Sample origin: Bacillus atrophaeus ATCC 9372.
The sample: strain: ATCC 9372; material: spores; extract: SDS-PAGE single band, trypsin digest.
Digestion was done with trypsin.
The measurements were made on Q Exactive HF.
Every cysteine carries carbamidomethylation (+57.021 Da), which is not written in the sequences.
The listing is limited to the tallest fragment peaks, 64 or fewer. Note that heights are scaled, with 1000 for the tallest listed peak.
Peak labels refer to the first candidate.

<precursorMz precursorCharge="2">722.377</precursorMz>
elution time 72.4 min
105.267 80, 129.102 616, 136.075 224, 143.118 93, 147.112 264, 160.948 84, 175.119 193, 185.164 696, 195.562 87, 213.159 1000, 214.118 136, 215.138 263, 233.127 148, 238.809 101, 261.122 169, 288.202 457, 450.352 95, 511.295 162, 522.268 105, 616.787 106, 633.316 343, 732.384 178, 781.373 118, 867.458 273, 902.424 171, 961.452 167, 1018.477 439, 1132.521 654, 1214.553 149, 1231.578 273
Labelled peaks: y1 175.119, y2 288.202, y5 633.316, y6 732.384, y8 961.452, y9 1018.477, y10 1132.521, y11 1231.578, b2 213.159, y11-NH3 1214.553, a2 185.164, int(VN) 214.118
Proposed peptide: VLVNGNDVTEDIR (confident)
Molecular formula: C60H102N18O23
Calculated monoisotopic mass: 1442.7365 Da
Explained intensity: 60%
Cleavages seen: 8 of 12
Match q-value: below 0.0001
Protein's organism: Bacillus atrophaeus
Order taken from the database: V1-L2, N6-D7, T9-D11